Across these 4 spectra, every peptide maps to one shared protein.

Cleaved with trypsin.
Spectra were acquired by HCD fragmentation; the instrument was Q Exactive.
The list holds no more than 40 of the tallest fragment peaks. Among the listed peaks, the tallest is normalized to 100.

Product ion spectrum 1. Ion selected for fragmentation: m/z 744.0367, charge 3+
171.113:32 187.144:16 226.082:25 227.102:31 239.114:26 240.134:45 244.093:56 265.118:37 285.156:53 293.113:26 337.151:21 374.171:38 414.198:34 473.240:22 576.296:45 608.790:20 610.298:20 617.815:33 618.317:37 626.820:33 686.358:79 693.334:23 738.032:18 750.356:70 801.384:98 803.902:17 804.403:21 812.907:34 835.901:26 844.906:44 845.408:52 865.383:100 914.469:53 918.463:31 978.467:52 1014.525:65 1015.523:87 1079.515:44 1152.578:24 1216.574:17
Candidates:
#1 GLNEKPEFVHTLN[+0.9840]GSGVAM[+15.9949]GR, probability 99%
Labelled peaks:
171.113 32 b2
187.144 16 unknown
226.082 25 int(NE-H2O)
227.102 31 int(PE)
239.114 26 int(HT)
240.134 45 unknown
244.093 56 int(NE)
265.118 37 unknown
285.156 53 b3
293.113 26 unknown
337.151 21 unknown
374.171 38 int(PEF)
414.198 34 b4
473.240 22 int(PEFV)
576.296 45 b10²⁺
608.790 20 y12²⁺
610.298 20 int(PEFVH)
617.815 33 b11-H2O²⁺
618.317 37 b11-H2O²⁺ M+1
626.820 33 b11²⁺
686.358 79 y8-CH4SO
693.334 23 y7
738.032 18 p-H2O³⁺
750.356 70 y8
801.384 98 y9-CH4SO
803.902 17 b15-H2O²⁺
804.403 21 b15-H2O²⁺ M+1
812.907 34 b15²⁺
835.901 26 y16-H2O²⁺
844.906 44 y16²⁺
845.408 52 y16²⁺ M+1
865.383 100 y9
914.469 53 y10-CH4SO
918.463 31 unknown
978.467 52 y10
1014.525 65 b9
1015.523 87 y11-CH4SO
1079.515 44 y11
1152.578 24 y12-CH4SO
1216.574 17 y12

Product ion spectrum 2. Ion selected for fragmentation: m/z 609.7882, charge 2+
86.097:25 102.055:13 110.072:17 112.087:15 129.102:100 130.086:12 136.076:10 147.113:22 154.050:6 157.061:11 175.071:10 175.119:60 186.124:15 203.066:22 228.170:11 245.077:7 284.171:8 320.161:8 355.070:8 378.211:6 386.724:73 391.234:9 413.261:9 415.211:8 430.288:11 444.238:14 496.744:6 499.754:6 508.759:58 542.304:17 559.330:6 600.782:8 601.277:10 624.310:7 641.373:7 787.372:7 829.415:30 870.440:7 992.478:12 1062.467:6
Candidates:
#1 SDEDNVEVRR, probability 99%
Labelled peaks:
86.097 25 unknown
102.055 13 E immonium
110.072 17 unknown
112.087 15 R-NH3 immonium
129.102 100 unknown
130.086 12 unknown
136.076 10 unknown
147.113 22 unknown
154.050 6 unknown
157.061 11 unknown
175.071 10 a2
175.119 60 y1
186.124 15 unknown
203.066 22 b2
228.170 11 unknown
245.077 7 int(DE)
284.171 8 unknown
320.161 8 unknown
355.070 8 unknown
378.211 6 y6-NH3²⁺
386.724 73 y6²⁺
391.234 9 unknown
413.261 9 y3-NH3
415.211 8 unknown
430.288 11 y3
444.238 14 y7²⁺
496.744 6 unknown
499.754 6 y8-H2O²⁺
508.759 58 y8²⁺
542.304 17 y4-NH3
559.330 6 y4
600.782 8 p-H2O²⁺
601.277 10 p-NH3²⁺
624.310 7 unknown
641.373 7 y5-NH3
787.372 7 unknown
829.415 30 unknown
870.440 7 y7-NH3
992.478 12 unknown
1062.467 6 unknown

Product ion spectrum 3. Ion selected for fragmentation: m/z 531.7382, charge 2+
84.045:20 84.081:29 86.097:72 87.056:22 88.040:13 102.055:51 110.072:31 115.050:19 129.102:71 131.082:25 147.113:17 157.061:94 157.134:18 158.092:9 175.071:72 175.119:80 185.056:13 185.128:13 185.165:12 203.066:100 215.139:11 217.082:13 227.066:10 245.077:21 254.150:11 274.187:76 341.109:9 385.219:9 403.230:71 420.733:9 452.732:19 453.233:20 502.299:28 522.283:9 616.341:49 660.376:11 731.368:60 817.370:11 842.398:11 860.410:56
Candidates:
#1 SDEDNVEVR, probability 99%
Labelled peaks:
84.045 20 E-H2O immonium
84.081 29 unknown
86.097 72 unknown
87.056 22 N immonium
88.040 13 D immonium
102.055 51 E immonium
110.072 31 unknown
115.050 19 unknown
129.102 71 unknown
131.082 25 unknown
147.113 17 unknown
157.061 94 unknown
157.134 18 unknown
158.092 9 y1-NH3
175.071 72 a2
175.119 80 y1
185.056 13 b2-H2O
185.128 13 unknown
185.165 12 unknown
203.066 100 b2
215.139 11 unknown
217.082 13 int(DE-CO)
227.066 10 int(DE-H2O)
245.077 21 int(DE)
254.150 11 unknown
274.187 76 y2
341.109 9 unknown
385.219 9 y3-H2O
403.230 71 y3
420.733 9 unknown
452.732 19 unknown
453.233 20 unknown
502.299 28 y4
522.283 9 unknown
616.341 49 y5
660.376 11 unknown
731.368 60 y6
817.370 11 unknown
842.398 11 y7-H2O
860.410 56 y7

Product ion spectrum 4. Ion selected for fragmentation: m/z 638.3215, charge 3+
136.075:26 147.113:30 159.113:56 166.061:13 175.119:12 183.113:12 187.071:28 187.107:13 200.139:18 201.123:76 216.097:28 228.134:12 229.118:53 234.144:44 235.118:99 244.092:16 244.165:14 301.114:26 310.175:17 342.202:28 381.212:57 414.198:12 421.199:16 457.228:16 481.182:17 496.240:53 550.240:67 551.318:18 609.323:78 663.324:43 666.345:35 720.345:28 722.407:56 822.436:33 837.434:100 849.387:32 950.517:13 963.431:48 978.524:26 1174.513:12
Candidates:
#1 PHWEIGENLDILDFSK, probability 99%
Labelled peaks:
136.075 26 unknown
147.113 30 y1
159.113 56 unknown
166.061 13 unknown
175.119 12 unknown
183.113 12 unknown
187.071 28 int(GE)
187.107 13 unknown
200.139 18 int(NL-CO)
201.123 76 int(LD-CO)
216.097 28 int(EN-CO)
228.134 12 int(NL)
229.118 53 int(LD)
234.144 44 y2
235.118 99 b2
244.092 16 int(EN)
244.165 14 unknown
301.114 26 int(GEN)
310.175 17 unknown
342.202 28 int(LDI)
381.212 57 y3
414.198 12 int(IGEN)
421.199 16 b3
457.228 16 int(DILD)
481.182 17 unknown
496.240 53 y4
550.240 67 b4
551.318 18 unknown
609.323 78 y5
663.324 43 b5
666.345 35 unknown
720.345 28 b6
722.407 56 y6
822.436 33 unknown
837.434 100 y7
849.387 32 b7
950.517 13 y8
963.431 48 b8
978.524 26 unknown
1174.513 12 b10-NH3

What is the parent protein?
Serine--tRNA ligase (serS, A3DI04, Acetivibrio thermocellus).

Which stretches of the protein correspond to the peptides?
SDEDNVEVR (116-124), SDEDNVEVRR (116-125), PHWEIGENLDILDFSK (138-153), GLNEKPEFVHTLNGSGVAMGR (370-390).

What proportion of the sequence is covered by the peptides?
The peptides include 47 of the 423 residues of the protein (11%).